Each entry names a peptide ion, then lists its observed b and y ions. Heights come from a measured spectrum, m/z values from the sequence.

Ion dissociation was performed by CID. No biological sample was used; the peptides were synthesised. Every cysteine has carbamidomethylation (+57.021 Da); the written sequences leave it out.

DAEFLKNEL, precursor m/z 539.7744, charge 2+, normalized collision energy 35
187.071[19] b2
252.145[1] y4++
261.145[5] y2
316.114[33] b3
375.187[10] y3
382.221[3] y6++
409.706[3] b7++
446.742[13] y7++
463.182[35] b4
474.227[100] b8++
482.261[28] y8++
503.282[77] y4
576.266[57] b5
616.366[63] y5
704.361[8] b6
763.435[70] y6
818.404[16] b7
892.477[22] y7
947.447[69] b8

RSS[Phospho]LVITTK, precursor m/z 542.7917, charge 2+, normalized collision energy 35
231.650[3] y4++
244.140[10] b2
248.160[51] y2
349.208[100] y3
368.691[1] b6++
411.139[1] b3
419.215[6] b7++
462.292[76] y4
464.741[4] y8++
469.739[3] b8++
524.223[34] b4
561.361[18] y5
623.291[66] b5
674.445[8] y6
736.375[78] b6
837.423[5] b7
841.443[16] y7
928.475[4] y8
938.471[7] b8

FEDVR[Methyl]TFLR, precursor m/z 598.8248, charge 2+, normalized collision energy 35
175.119[2] y1
277.118[1] b2
392.145[2] b3
403.256[100] y6++
435.271[1] y3
460.769[16] y7++
525.291[1] y8++
536.319[6] y4
661.330[1] b5
909.446[2] b7
1022.531[7] b8